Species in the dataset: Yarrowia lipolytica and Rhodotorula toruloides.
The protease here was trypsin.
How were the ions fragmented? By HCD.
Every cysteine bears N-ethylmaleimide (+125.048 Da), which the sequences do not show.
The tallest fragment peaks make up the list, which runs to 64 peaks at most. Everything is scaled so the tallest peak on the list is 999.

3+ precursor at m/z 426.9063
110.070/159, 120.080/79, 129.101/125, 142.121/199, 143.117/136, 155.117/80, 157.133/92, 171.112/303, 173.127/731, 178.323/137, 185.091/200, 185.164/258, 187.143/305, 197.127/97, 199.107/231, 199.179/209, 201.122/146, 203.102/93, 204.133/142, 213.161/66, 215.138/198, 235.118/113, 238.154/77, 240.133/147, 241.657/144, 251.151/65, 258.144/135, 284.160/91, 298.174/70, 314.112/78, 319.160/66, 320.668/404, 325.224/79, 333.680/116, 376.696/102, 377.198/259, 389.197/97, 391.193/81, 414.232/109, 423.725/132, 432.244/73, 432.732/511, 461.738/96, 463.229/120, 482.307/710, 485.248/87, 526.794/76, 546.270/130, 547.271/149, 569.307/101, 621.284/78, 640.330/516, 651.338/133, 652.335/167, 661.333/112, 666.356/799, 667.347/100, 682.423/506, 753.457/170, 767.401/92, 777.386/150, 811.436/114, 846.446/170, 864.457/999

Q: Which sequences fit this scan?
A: ITTVPTPHLDGK
ID confidence: firm, 99%
Not ruled out: nothing close

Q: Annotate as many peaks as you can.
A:
864.457 → y8
666.356 → y6
432.732 → y8(2+)
187.143 → a2
215.138 → b2
846.446 → y8-H2O
110.070 → imm. H
204.133 → y2
423.725 → y8-H2O(2+)
129.101 → y1-H2O
463.229 → internal PHLD
333.680 → y6(2+)
661.333 → internal PTPHLD
414.232 → y4-H2O
569.307 → y5
197.127 → b2-H2O
767.401 → y7
432.244 → y4
298.174 → b3-H2O
319.160 → y3

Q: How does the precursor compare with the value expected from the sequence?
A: Theoretical m/z = 426.9066, thus error = -0.7 ppm.

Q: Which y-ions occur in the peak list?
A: y2, y3, y4, y5, y6, y7 and y8.